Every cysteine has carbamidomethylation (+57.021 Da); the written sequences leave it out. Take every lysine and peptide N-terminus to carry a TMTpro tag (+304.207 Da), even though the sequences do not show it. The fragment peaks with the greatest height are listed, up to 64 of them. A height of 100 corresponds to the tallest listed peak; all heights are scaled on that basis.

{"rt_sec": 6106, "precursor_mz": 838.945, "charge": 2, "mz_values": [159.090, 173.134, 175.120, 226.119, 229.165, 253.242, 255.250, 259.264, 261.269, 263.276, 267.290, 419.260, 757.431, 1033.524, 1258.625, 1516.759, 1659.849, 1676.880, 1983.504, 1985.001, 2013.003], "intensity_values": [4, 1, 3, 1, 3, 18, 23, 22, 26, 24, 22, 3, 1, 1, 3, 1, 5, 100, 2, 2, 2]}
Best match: NPQLCAWQSLR [0.90]
Modifications: only the fixed ones | Elemental formula: C67[13C]7H118N20[15N]2O20S | Matched intensity: 43% | Neutral mass: 1675.875 Da | Residues whose order the peaks leave open: P2-Q3, L4-L10
Ion assignments: 159.09: immonium W, 175.12: y1+, 419.26: b1+, 1033.52: y8+, 1258.63: y10+, 1676.88: prec+

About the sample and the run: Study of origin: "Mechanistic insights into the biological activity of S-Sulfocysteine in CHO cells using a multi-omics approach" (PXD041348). In terms of species, the sample is from Cricetulus griseus. Recorded for this sample: run type: fraction series; strain: CHO-K1 GS; material: cells; extract: tryptic peptides, high pH reversed-phase fraction; fraction: fraction 4. Peptides were produced with trypsin as the protease. The instrument was timsTOF Pro.